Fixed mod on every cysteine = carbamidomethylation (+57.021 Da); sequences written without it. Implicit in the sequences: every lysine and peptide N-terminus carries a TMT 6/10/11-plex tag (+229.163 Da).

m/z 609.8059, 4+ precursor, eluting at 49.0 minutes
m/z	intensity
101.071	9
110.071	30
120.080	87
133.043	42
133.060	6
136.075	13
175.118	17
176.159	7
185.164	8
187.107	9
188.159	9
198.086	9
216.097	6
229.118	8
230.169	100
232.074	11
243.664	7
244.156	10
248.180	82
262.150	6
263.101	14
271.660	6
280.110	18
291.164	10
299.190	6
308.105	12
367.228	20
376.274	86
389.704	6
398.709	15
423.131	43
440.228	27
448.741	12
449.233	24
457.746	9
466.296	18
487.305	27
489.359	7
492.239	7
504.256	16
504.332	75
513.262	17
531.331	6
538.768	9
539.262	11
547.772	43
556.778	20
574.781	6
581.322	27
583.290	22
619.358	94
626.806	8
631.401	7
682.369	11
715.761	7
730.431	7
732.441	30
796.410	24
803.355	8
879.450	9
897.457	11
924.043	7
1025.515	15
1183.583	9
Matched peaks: y1 +K = 376.274, y2 +Q = 504.332, y3 +D = 619.358, y4 +I = 732.441, b1 +H = 367.228, b2 +V = 466.296, b3 +D = 581.322, b3++ = 291.164, b4 +T = 682.369, b5 +N = 796.410, b5++ = 398.709, b6 +T = 897.457, b6++ = 449.233, b7 +Q = 1025.515, b7++ = 513.262, b8++ +S = 556.778, b9 +A = 1183.583, b12++ +CFD = 803.355, y2-NH3 = 487.305, y2-NH3++ = 244.156, b5-H2O++ = 389.704, b6-H2O = 879.450, b6-H2O++ = 440.228, b7-H2O++ = 504.256, b8-H2O++ = 547.772, b9-H2O++ = 583.290, internal TN-H2O = 198.086, internal TN = 216.097, internal ID = 229.118, internal AC = 232.074, internal FD = 263.101, internal CF-CO = 280.110, internal CF = 308.105, internal CFD = 423.131, immonium Q = 101.071, immonium H = 110.071, immonium F = 120.080, immonium C(cam) = 133.043, cleaved tag = 230.169
Suggested sequence: HVDTNTQSACFDVIDQK
Assignment confidence: 99%
Other candidates: none close
Mods: only the fixed ones
Molecular formula: C98[13C]8H168N26[15N]2O35S
Calculated monoisotopic mass: 2435.2157 Da
Matched intensity: 79%
Protein: Protein PRRC2C (Prrc2c, Q3TLH4)
Residues: 861-877
Taxon: Mus musculus
Precursor neutral mass: 2435.194 Da
Residues whose order the peaks leave open: C10-D12

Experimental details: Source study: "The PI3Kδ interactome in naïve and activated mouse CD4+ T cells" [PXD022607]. Species sampled: Mus musculus. Sample conditions: material: CD4+ T cell blasts; extract: streptavidin affinity purification; mixed: p110δ-AviTag vs control pull-down, unstimulated vs TCR-stimulated. The digesting enzyme was trypsin. Recorded with HCD fragmentation (instrument: Q Exactive Plus).